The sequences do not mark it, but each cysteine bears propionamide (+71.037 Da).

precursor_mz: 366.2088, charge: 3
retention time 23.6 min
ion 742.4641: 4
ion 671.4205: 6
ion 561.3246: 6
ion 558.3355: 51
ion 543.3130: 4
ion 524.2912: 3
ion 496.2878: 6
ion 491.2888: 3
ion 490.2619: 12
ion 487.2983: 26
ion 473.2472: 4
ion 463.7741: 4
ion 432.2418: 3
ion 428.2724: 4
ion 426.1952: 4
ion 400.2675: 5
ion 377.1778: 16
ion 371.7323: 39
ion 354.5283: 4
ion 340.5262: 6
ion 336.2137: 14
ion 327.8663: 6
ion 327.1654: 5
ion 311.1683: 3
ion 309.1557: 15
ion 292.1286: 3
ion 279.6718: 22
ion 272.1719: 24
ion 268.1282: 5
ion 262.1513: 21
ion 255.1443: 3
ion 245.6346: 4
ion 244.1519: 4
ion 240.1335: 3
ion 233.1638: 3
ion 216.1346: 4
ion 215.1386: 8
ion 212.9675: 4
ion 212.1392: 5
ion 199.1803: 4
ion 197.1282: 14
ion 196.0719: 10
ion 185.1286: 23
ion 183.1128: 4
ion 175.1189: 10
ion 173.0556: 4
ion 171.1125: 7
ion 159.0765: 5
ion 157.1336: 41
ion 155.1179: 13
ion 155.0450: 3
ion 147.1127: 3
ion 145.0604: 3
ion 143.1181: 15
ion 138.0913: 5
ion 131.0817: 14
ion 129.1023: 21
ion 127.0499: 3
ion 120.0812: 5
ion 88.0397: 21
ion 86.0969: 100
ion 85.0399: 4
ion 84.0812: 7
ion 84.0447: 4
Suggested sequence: DGS[-18.0106]IAIASKPR
Posterior probability: 70%
Competing matches: D[-18.0106]GSIAIASKPR - 20%
Too few site-determining ions to place the modification firmly.
Organism: Bos taurus
Peaks accounted for for the first candidate: imm. K-NH3 84.0812, imm. L/I 86.0969, a1 88.0397, internal GS[-18.0106] 127.0499, internal AS-CO 131.0817, a2 145.0604, b2-H2O 155.0450, internal S[-18.0106]I-CO 155.1179, internal IA-CO 157.1336, internal AS 159.0765, b2 173.0556, y1 175.1189, internal S[-18.0106]I 183.1128, internal IA 185.1286, internal SK 216.1346, internal GS[-18.0106]I 240.1335, y4++ 244.1519, y2-NH3 255.1443, y2 272.1719, y5++ 279.6718, y10+++ 327.8663, y6++ 336.2137, y7++ 371.7323, y3 400.2675, b5 426.1952, y8++ 428.2724, y4 487.2983, y5 558.3355, y6 671.4205, y7 742.4641

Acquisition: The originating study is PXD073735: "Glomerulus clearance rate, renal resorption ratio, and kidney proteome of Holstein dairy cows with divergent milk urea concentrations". The sample derives from Bos taurus. Cleavage enzyme: trypsin. The spectra were recorded on Q Exactive HF.